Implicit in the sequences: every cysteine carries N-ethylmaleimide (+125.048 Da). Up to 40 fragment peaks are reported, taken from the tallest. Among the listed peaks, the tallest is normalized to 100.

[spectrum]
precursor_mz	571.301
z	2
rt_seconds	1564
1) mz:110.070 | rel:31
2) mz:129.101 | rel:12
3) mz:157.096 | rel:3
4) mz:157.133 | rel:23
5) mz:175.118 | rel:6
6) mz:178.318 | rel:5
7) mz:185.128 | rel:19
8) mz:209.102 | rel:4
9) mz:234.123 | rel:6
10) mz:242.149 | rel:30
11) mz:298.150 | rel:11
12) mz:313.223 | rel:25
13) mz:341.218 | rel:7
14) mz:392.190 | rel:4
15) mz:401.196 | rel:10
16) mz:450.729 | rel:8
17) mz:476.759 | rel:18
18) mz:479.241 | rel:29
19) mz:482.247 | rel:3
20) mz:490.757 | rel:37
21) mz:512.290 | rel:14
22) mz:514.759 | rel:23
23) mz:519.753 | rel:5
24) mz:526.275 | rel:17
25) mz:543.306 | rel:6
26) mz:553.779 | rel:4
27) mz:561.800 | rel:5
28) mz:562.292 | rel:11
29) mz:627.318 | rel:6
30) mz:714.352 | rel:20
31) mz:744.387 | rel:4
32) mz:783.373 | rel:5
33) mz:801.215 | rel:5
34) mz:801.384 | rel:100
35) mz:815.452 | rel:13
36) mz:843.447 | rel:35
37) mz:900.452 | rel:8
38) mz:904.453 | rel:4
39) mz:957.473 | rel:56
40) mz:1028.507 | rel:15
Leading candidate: LAGVSSDSHLR
Probability: 99%
Modified residues: none | Calculated monoisotopic mass: 1140.5887 Da | Bonds covered: 8 of 10 | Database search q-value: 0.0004 | Source protein: WD40-repeat-containing domain protein (AAT19DRAFT_11707, A0A2S9ZWD0) | Residues: 169-179 | Organism: Rhodotorula toruloides | Order not fixed by the main ion series: S8-L10
Marked peaks: 110.070 [imm. H], 129.101 [GV-CO internal], 157.096 [GV internal], 157.133 [a2], 175.118 [y1], 185.128 [b2], 242.149 [b3], 313.223 [a4], 341.218 [b4], 392.190 [y7-H2O^2+], 401.196 [y7^2+], 450.729 [y8^2+], 479.241 [y9^2+], 512.290 [y4], 514.759 [y10^2+], 562.292 [precursor-H2O^2+], 627.318 [y5], 714.352 [y6], 783.373 [y7-H2O], 801.384 [y7], 900.452 [y8], 957.473 [y9], 1028.507 [y10]

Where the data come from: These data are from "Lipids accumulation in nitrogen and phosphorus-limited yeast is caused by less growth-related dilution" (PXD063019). The study covers Yarrowia lipolytica and Rhodotorula toruloides. Conditions of this sample: strain: IFO0880; material: cells; method: label-free data-dependent acquisition, Orbitrap Fusion Lumos. Enzymatic digestion was performed using trypsin. MS/MS fragmentation: HCD.